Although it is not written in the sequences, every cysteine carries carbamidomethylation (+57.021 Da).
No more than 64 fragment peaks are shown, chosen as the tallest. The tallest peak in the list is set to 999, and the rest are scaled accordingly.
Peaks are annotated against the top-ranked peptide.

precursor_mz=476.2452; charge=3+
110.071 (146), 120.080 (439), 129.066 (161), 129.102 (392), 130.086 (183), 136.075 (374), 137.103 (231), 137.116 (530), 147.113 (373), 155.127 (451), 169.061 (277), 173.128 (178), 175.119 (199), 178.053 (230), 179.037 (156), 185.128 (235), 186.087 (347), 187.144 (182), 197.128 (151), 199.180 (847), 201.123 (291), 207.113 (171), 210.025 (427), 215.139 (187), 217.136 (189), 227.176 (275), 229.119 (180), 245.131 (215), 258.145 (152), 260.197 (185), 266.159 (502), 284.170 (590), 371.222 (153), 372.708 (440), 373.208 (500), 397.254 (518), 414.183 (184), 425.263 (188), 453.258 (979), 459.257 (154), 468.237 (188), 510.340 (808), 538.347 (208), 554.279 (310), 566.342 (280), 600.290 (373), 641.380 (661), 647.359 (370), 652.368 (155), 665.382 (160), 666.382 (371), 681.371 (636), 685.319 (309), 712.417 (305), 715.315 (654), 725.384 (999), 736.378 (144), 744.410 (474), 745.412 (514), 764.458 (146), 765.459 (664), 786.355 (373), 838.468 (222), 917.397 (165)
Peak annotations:
120.080	immonium F
137.116	y1-H2O
155.127	y1
266.159	y2-H2O
284.170	y2
371.222	b3
397.254	y3
468.237	b4-NH3
510.340	y4
600.290	b5
641.380	y5
712.417	y6
715.315	b6
786.355	b7
917.397	b8
Leading candidate: K[Label:13C(6)15N(2)]SFNDDAMLIEK[Label:13C(6)15N(2)] (prob. 99%)
PTMs: a heavy SILAC label on K1 and a heavy SILAC label on K12
Elemental formula: C49[13C]12H99N11[15N]4O21S
Theoretical neutral mass: 1425.7145 Da
Explained intensity: 30%
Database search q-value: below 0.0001
Source protein: Methylcrotonoyl-CoA carboxylase subunit alpha, mitochondrial (MCCC1, Q96RQ3)
Species: Homo sapiens
Neutral mass: 1425.714 Da

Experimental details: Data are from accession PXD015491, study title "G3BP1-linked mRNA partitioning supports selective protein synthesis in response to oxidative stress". The sample under study is from Homo sapiens. Sample conditions: strain: PC-3; material: cells; extract: streptavidin pull-down of APEX-biotinylated proteins; silac mix: light empty-vector APEX control and heavy APEX-G3BP1. The protease used was trypsin. For these measurements the instrument was Orbitrap Fusion Lumos and fragmentation was done by HCD.